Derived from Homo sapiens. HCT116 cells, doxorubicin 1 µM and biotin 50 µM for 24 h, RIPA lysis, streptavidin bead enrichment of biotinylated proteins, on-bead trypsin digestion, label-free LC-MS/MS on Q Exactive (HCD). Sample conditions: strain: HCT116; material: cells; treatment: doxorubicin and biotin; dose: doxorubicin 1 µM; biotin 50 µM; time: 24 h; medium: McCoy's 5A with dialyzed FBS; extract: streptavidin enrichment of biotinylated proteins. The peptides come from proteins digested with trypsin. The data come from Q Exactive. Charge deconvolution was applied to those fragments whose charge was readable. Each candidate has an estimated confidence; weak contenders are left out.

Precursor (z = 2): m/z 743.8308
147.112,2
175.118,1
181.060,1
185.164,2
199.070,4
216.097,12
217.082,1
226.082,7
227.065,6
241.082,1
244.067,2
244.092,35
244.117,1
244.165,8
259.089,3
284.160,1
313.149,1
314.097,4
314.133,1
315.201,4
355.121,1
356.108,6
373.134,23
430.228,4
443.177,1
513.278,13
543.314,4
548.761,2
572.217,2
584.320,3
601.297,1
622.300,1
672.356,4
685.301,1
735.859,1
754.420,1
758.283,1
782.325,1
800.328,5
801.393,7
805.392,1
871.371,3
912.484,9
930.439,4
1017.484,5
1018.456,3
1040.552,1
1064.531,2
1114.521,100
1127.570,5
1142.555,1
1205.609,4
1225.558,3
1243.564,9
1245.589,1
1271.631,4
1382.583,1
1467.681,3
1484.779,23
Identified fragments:
y1: 147.11
internal-SE-H2O: 199.07
a2: 216.10
internal-SE: 217.08
b2-H2O: 226.08
b2-NH3: 227.07
b2: 244.09
y2: 244.17
internal-EPS: 314.13
y3: 315.20
b3-H2O: 355.12
b3-NH3: 356.11
b3: 373.13
y4: 430.23
internal-EEPS: 443.18
y5: 543.31
y10-H2O 2+: 548.76
internal-PSEEE: 572.22
y6: 672.36
internal-PSEEEI: 685.30
y7: 801.39
y8: 930.44
y10: 1114.52
y11-H2O: 1225.56
y11: 1243.56
Likeliest peptide: NEEPSEEEIDAPK
Conf.: 99%
Mods: none
Formula: C61H95N15O28
Monoisotopic mass: 1485.6471 Da
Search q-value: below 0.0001
Protein: Nucleolar RNA helicase 2 (DDX21, Q9NR30)
Position in protein: 117-129
Taxon: Homo sapiens
Measured neutral mass: 1485.647 Da